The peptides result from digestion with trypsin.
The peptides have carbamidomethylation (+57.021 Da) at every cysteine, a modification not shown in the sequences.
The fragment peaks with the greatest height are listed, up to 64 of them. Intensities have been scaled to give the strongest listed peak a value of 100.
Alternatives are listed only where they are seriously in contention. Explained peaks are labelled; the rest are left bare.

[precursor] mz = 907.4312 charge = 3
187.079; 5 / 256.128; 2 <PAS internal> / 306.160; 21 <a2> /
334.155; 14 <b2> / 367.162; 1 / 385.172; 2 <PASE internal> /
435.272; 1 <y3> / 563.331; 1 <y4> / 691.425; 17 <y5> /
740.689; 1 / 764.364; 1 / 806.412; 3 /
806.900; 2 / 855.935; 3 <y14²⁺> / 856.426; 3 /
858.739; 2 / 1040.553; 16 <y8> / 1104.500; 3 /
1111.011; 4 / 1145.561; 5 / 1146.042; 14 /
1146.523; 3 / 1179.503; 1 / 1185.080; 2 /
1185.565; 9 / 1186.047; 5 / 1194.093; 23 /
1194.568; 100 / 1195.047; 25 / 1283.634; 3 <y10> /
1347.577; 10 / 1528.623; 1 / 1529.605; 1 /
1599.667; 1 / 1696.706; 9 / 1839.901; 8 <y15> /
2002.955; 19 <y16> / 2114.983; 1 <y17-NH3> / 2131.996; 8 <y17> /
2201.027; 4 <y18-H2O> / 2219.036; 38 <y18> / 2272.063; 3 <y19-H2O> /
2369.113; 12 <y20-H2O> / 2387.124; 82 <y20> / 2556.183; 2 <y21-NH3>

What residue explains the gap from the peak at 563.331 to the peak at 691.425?
Peak-to-peak difference 128.094; matches lysine (K), residue mass 128.095.

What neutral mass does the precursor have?
Neutral mass: 2719.272 Da; formula: (m/z − 1.00728) × 3.

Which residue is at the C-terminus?
Arginine, written R.

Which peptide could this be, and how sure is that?
1. FWPASEYEVGRDQDSFDKQFLR (0.99)